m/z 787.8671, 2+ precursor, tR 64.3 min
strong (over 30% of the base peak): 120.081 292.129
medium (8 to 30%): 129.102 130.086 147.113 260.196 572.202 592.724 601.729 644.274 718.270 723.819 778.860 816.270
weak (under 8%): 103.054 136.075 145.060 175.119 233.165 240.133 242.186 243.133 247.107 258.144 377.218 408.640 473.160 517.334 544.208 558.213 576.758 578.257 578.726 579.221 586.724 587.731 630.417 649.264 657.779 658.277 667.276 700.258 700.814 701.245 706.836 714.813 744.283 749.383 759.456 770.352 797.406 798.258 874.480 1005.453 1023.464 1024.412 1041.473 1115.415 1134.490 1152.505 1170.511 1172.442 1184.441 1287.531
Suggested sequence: SGFIEEDELGSILK and a calcium ion in place of two protons (+37.947 Da), position not fixed by the fragments
Certainty: 90%
Taxon: Mus musculus; Measured neutral mass: 1573.720 Da
Marked peaks: 120.08: immonium F, 129.10: y1-H2O, 130.09: y1-NH3, 145.06: b2, 147.11: y1, 240.13: internal LGS-H2O, 242.19: y2-H2O, 243.13: internal EL, 258.14: internal LGS, 260.20: y2, 292.13: b3, 517.33: y5, 544.21: a5, 572.20: b5, 576.76: y10-H2O++, 630.42: y6, 701.25: b6, 706.84: y12-H2O++, 759.46: y7, 778.86: parent-H2O++, 798.26: b7-H2O, 816.27: b7, 874.48: y8, 1115.42: b10, 1152.51: y10-H2O, 1170.51: y10, 1184.44: b11-H2O

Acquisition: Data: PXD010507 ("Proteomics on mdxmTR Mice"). Sample species: Mus musculus. Recorded for this sample: strain: mdxmTR; material: skeletal muscle. Proteins were subjected to digestion with trypsin. MS used: Q Exactive.